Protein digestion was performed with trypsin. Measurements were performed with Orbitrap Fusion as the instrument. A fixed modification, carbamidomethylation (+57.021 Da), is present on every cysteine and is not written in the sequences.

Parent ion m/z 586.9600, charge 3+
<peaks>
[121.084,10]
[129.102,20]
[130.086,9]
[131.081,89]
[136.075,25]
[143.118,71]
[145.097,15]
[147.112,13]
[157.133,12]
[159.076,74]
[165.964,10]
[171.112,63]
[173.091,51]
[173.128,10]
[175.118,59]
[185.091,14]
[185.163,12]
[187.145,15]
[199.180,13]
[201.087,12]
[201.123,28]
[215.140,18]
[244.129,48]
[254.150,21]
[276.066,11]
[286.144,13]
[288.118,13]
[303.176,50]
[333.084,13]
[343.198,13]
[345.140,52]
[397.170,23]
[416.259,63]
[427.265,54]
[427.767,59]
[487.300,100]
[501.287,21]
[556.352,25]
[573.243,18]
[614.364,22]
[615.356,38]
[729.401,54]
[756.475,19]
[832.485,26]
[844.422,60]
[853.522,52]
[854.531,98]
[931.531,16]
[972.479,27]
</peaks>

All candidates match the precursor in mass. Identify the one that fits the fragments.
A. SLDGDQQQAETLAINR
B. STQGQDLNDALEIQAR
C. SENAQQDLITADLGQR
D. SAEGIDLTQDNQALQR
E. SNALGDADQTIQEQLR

Select D (SAEGIDLTQDNQALQR). b and y ions that find a matching peak: 2 for A, 2 for B, 2 for C, 12 for D and 2 for E.

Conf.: confident
Peak identities: 175.12 y1 +R, 303.18 y2 +Q, 416.26 y3 +L, 487.30 y4 +A, 615.36 y5 +Q, 729.40 y6 +N, 844.42 y7 +D, 972.48 y8 +Q, 159.08 b2 +SA, 288.12 b3 +E, 345.14 b4 +G, 573.24 b6 +ID, 131.08 a2, 143.12 int GI-CO, 171.11 int GI, 173.09 int AE-CO, 187.15 int LT-CO, 201.09 int AE, 215.14 int LT, 343.20 int LTQ